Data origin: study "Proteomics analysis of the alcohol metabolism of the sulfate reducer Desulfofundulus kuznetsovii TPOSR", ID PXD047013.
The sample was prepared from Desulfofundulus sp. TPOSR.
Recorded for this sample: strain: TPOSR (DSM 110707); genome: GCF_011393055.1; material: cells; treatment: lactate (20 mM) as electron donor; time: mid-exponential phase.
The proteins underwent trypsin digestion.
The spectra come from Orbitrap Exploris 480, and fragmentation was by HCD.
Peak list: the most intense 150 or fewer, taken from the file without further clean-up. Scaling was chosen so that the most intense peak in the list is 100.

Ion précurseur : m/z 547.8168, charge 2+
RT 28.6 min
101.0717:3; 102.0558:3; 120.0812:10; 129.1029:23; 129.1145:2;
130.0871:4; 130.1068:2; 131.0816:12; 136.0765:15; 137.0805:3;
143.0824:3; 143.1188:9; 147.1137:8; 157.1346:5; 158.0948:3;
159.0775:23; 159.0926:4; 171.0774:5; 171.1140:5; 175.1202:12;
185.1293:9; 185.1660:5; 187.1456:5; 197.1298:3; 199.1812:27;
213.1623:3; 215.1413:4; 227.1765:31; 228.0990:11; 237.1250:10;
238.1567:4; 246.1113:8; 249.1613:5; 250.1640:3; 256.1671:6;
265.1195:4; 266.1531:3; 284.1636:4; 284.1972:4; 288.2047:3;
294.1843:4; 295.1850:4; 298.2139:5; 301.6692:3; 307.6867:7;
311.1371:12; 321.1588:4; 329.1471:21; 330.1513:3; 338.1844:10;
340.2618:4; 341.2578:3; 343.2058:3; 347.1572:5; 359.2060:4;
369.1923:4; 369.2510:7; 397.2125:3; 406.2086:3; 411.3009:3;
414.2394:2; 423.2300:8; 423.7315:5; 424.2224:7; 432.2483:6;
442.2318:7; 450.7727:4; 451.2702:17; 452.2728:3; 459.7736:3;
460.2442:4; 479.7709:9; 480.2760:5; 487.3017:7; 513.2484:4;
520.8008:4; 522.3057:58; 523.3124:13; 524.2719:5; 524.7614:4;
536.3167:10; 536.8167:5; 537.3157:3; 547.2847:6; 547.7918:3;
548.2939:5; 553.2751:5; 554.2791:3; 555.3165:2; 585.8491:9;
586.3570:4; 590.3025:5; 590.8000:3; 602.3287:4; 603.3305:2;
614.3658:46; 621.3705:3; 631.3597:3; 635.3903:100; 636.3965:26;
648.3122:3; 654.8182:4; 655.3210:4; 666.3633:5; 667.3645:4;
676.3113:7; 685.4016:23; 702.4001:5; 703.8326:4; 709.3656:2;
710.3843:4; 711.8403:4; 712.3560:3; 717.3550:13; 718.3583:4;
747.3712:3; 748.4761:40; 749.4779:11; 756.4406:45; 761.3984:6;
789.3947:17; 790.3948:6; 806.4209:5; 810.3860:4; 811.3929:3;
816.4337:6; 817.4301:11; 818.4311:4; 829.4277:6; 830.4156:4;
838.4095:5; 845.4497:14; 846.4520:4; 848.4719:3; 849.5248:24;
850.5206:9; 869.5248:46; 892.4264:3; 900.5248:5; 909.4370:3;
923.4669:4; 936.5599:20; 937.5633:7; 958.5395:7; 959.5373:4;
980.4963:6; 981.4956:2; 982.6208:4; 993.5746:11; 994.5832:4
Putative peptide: TGSTILAIYR
Reliability: very high
Other candidates: nothing close
Mods: none | Formula: C49H83N13O15 | Calculated monoisotopic mass: 1093.6132 Da | Mass error: +5.4 ppm | Bond coverage: 9 of 9 | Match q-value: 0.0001 | Protein: Regulatory protein, gntR family (SAMN02745219_02865, A0A1M6KF79)
Assignments: y1+ 175.1202, y2+ 338.1844, y3+ 451.2702, y4+ 522.3057, y5+ 635.3903, y6+ 748.4761, y7+ 849.5248, y8+ 936.5599, y9+ 993.5746, b2+ 159.0775, b3+ 246.1113, b4+ 347.1572, b5+ 460.2442, y1-NH3+ 158.0948, y2-NH3+ 321.1588, y8-H2O++ 459.7736, b3-H2O+ 228.0990, b4-H2O+ 329.1471, b5-H2O+ 442.2318, b6-H2O+ 555.3165, a2+ 131.0816, a5+ 432.2483, internal-ILA 298.2139, internal-ILAI 411.3009, imm. R 129.1145, imm. Y 136.0765, imm. Y iso1 137.0805, b4-H2O+ iso1 330.1513, y3+ iso1 452.2728, y4+ iso1 523.3124, y5+ iso1 636.3965, y6+ iso1 749.4779, y7+ iso1 850.5206, y8+ iso1 937.5633, y9+ iso1 994.5832
Further peaks fit a co-eluting peptide: RPDGSYIKFDENAAVIIKDDKSPR [z=5] - y3+ 359.2060, b3+ 369.1923, y4+ 487.3017, b5+ 513.2484, y5+ 602.3287, b6+ 676.3113, y6+ 717.3550, b7+ 789.3947, y7+ 845.4497, y8+ 958.5395